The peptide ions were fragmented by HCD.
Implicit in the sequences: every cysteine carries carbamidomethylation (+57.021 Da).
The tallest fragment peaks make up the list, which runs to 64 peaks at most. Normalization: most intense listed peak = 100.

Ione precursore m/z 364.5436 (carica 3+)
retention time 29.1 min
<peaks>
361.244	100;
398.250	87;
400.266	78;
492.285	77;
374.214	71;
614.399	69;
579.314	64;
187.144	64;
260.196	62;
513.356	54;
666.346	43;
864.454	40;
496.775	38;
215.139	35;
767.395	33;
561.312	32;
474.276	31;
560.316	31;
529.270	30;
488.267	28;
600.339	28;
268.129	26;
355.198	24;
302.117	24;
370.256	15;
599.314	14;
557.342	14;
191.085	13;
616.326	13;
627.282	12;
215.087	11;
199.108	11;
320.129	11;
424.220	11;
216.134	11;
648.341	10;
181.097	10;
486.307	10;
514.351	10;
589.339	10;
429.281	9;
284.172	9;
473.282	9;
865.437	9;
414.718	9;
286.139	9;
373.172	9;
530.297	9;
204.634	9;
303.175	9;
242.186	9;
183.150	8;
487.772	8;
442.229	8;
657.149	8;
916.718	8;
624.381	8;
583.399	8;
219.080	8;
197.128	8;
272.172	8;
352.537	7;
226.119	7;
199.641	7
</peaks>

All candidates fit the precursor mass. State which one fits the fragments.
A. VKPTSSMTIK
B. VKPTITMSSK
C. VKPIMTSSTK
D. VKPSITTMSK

Selected: A, VKPTSSMTIK. Count the b and y ions that match: 9 for A, 4 for B, 3 for C and 3 for D.

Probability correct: 0.99
Ion assignments: b4-H2O++ 204.634; y2-H2O+ 242.186; y2+ 260.196; int. PTS-H2O 268.129; int. PTS 286.139; int. SMT-H2O 302.117; int. SMT 320.129; y3+ 361.244; int. PTSS 373.172; y8-NH3++ 424.220; y4-H2O+ 474.276; y9-H2O++ 487.772; y9-NH3++ 488.267; y4+ 492.285; y9++ 496.775; y5-H2O+ 561.312; y5+ 579.314; b6+ 600.339; y6-H2O+ 648.341; y6+ 666.346; y7+ 767.395; y8+ 864.454